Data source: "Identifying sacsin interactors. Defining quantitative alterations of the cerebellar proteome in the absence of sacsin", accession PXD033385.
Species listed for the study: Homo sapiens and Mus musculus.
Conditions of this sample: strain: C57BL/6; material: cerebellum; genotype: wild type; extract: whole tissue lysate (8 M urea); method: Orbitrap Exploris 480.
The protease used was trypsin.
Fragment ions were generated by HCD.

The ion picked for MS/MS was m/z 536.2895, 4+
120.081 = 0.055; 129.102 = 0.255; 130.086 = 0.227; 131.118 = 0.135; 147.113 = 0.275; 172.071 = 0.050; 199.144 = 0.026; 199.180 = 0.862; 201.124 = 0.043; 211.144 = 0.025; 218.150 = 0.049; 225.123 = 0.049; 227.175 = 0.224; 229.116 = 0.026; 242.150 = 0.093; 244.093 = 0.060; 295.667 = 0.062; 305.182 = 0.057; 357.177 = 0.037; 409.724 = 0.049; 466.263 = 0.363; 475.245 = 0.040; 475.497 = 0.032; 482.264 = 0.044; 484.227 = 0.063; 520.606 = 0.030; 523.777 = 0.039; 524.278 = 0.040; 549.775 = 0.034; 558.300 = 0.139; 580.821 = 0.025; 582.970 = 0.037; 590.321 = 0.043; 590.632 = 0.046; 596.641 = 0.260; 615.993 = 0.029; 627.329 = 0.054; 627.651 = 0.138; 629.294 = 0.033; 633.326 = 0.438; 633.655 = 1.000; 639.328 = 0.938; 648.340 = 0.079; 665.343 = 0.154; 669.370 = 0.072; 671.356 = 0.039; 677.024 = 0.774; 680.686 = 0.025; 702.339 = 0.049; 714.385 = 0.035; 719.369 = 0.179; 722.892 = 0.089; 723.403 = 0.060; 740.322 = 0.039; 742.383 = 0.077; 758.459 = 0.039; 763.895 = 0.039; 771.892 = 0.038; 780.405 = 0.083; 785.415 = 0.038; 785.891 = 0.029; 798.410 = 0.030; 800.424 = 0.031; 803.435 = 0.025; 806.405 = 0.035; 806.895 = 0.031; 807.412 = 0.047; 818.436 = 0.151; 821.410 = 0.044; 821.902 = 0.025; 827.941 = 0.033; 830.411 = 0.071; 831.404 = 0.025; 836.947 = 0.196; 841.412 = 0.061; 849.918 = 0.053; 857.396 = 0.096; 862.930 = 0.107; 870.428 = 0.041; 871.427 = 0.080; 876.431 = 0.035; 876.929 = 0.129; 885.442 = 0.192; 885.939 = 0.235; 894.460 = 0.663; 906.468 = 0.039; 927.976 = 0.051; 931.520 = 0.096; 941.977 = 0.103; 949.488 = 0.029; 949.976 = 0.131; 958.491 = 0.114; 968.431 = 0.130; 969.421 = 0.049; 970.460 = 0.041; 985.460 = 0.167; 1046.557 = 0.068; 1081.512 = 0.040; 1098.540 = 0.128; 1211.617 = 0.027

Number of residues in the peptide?
Residue count: 18.

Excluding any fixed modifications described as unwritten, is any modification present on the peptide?
No modification to report.

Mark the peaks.
129.10  y1-H2O+
130.09  y1-NH3+
147.11  y1+
199.18  a2+
201.12  y2-NH3+
218.15  y2+
227.18  b2+
229.12  int(DI)
242.15  int(LQ)
244.09  int(QD)
295.67  y5++
305.18  y3+
357.18  int(LQD)
409.72  y7++
466.26  y8++
482.26  y12+++
520.61  y13+++
523.78  y9++
524.28  y9++ 13C
558.30  y14+++
590.32  y5+
596.64  y15+++
639.33  y16+++
677.02  y17+++
702.34  y6-NH3+
719.37  y6+
722.89  y12++
771.89  y13-NH3++
780.41  y13++
800.42  y7-H2O+
818.44  y7+
827.94  y14-H2O++
836.95  y14++
885.94  y15-NH3++
894.46  y15++
931.52  y8+
949.49  y16-H2O++
949.98  y16-NH3++
958.49  y16++
1211.62  b10+

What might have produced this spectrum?
ILQDIDRELDLVERESAK (confident)